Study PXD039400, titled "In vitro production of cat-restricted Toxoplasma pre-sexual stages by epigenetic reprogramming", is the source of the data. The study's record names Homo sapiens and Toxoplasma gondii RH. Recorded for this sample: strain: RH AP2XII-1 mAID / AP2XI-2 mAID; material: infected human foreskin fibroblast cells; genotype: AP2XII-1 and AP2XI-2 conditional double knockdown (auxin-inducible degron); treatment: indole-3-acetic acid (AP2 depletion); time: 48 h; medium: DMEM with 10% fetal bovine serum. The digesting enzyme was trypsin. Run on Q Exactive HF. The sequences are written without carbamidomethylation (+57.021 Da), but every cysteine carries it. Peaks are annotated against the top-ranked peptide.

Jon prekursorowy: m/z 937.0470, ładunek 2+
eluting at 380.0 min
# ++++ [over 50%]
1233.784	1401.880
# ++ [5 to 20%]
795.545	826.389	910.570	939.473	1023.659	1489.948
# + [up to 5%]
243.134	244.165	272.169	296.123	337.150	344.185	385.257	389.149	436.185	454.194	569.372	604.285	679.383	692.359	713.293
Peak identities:
| m/z | ion |
|---|---|
| 272.169 | y2 |
| 385.257 | y3 |
| 569.372 | y5 |
| 795.545 | y7 |
| 910.570 | y8 |
| 1023.659 | y9 |
| 1233.784 | y11 |
| 1401.880 | y13 |
| 296.123 | b3-18 |
| 454.194 | b5-18 |
Leading candidate: EPSASPAPLIDLLLAIPR, probability 90%
Mods: none | Theoretical neutral mass: 1872.0720 Da | Precursor error: +3.9 ppm | Bonds covered: 8 of 17 | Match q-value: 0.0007 | Protein match: 16S rRNA (uracil(1498)-N(3))-methyltransferase (BN1205_039230, V4Z287) | Location: 100-117 | Taxon: Toxoplasma gondii